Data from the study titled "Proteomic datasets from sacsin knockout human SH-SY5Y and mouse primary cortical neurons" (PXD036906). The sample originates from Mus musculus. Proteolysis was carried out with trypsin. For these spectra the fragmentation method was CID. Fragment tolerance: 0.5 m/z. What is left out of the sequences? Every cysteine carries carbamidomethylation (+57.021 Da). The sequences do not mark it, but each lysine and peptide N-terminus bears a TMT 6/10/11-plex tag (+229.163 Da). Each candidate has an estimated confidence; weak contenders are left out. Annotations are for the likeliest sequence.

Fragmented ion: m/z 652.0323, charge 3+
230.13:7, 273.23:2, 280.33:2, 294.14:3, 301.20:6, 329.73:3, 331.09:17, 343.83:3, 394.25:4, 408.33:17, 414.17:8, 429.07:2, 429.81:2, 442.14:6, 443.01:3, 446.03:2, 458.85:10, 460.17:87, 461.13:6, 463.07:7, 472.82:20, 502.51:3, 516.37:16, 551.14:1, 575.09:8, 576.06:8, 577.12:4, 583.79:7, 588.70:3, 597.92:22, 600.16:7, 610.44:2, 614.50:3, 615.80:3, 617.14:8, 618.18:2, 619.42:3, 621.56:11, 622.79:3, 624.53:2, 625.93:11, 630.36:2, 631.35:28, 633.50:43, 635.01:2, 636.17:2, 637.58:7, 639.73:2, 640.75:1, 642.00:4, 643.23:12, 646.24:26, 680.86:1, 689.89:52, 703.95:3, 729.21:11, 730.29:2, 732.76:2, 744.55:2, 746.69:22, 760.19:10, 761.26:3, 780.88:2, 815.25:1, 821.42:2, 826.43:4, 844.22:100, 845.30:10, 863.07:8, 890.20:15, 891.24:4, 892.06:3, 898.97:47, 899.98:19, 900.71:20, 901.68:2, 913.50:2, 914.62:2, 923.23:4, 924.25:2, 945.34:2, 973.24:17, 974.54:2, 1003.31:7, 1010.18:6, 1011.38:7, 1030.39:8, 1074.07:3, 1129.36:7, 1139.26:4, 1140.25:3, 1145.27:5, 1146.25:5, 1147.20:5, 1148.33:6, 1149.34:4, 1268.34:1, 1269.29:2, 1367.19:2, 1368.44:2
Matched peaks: y3 +CQR (463.07), y4 +L (576.06), y6 +AL (760.19), y10²⁺ (635.01), b2²⁺ +KV (343.83), b3²⁺ +E (408.33), b4²⁺ +E (472.82), b5²⁺ +S (516.37), b6²⁺ +Y (597.92), b7²⁺ +A (633.50), b8²⁺ +L (689.89), b9²⁺ +L (746.69), b10²⁺ +C (826.43), y10-H2O²⁺ (625.93), prec-H2O³⁺ (646.24), y4 iso1 (577.12), y6 iso1 (761.26)
Proposed sequence: KVEESYALLCQR - almost certain, 99%
PTMs: only the fixed ones | Formula: C80[13C]8H146N20[15N]2O25S | Theoretical neutral mass: 1953.0759 Da | Precursor error: -0.4 ppm | Cleavages seen: 9 of 11 | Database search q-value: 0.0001 | Species: Mus musculus | Neutral mass: 1953.075 Da | Order not shown by the fragments: K1-V2, Q11-R12